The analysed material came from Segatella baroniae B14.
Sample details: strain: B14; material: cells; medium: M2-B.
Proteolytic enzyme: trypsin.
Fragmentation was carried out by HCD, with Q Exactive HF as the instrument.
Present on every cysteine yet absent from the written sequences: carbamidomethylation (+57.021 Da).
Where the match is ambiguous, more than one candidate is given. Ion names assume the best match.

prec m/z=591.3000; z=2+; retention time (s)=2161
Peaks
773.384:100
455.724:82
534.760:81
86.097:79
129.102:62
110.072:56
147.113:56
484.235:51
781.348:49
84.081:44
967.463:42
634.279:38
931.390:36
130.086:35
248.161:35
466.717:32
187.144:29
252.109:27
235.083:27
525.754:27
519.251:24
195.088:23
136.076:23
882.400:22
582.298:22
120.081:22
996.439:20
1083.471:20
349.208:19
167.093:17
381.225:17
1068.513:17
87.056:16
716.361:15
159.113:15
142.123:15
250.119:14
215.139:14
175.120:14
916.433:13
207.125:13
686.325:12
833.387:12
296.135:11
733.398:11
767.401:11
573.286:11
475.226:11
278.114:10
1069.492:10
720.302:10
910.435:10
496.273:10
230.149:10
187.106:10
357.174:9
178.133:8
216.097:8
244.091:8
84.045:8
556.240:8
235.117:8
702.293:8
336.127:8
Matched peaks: {"147.113": "y1 +K", "248.161": "y2 +T", "349.208": "y3 +T", "496.273": "y4 +F", "716.361": "y6 +GY", "773.384": "y7 +G", "910.435": "y8 +H", "455.724": "y8 2+", "967.463": "y9 +G", "484.235": "y9 2+", "1068.513": "y10 +T", "534.760": "y10 2+", "215.139": "b2 +IT", "686.325": "b7", "833.387": "b8 +F", "129.102": "y1-H2O", "130.086": "y1-NH3", "230.149": "y2-H2O", "475.226": "y9-H2O 2+", "525.754": "y10-H2O 2+", "916.433": "b9-H2O", "187.144": "a2", "582.298": "prec-H2O 2+", "167.093": "GH-CO internal", "195.088": "GH internal", "252.109": "GHG internal", "278.114": "GGY internal", "296.135": "TGH internal", "84.081": "immonium K-NH3", "86.097": "immonium L/I", "110.072": "immonium H", "120.081": "immonium F", "136.076": "immonium Y"}
What it could be:
#1 ITGHGGYFTTK - 99%
Modifications: none; Molecular formula: C54H80N14O16; Precursor error: -1.9 ppm; Share of listed intensity explained: 68%; Order not shown by the fragments: G6-Y7